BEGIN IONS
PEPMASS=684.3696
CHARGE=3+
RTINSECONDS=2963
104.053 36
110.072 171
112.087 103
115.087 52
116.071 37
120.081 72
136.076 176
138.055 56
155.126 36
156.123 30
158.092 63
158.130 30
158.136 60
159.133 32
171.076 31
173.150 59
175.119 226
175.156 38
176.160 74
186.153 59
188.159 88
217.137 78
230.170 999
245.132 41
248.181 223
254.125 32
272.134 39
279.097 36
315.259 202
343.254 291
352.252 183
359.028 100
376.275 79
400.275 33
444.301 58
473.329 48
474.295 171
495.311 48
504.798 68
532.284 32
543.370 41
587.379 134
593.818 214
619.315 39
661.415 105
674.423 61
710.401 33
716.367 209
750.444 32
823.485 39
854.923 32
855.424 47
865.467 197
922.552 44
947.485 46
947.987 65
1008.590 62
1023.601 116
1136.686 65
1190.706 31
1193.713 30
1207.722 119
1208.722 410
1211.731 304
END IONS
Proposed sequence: (+229.16)-LMIYEVSNRPSGVSNR - 0.99
Modifications: a TMT 6/10/11-plex tag on the N-terminus
Calculated monoisotopic mass: 2050.0832 Da
Error: +1.8 ppm
Bonds covered: 8 of 15
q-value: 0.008
Protein match: Immunoglobulin lambda variable 2-14 (IGLV2-14, P01704)
Protein positions: 67-82
Precursor neutral mass: 2050.087 Da
Residues the ladder does not order: E5-R9, G12-N15
Labelled peaks: 104.053 = immonium M, 112.087 = immonium R-NH3, 136.076 = immonium Y, 158.092 = y(1)-NH3, 175.119 = y(1), 230.170 = cleaved tag, 272.134 = y(2)-NH3, 315.259 = a(1), 343.254 = b(1), 474.295 = b(2), 532.284 = y(5), 587.379 = b(3), 619.315 = y(6), 716.367 = y(7), 750.444 = b(4), 854.923 = y(15)(2+), 855.424 = y(15)(2+) 13C

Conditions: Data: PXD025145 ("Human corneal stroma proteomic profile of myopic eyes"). The sample is from Homo sapiens. Experimental condition: run type: fraction series; material: corneal stroma tissue (surgical lenticule); clinical group: myopia; tmt channels: low myopia (3 pools) and high myopia (3 pools); fraction: fraction 14. Digestion of the proteins employed trypsin. Acquired on Q Exactive with HCD.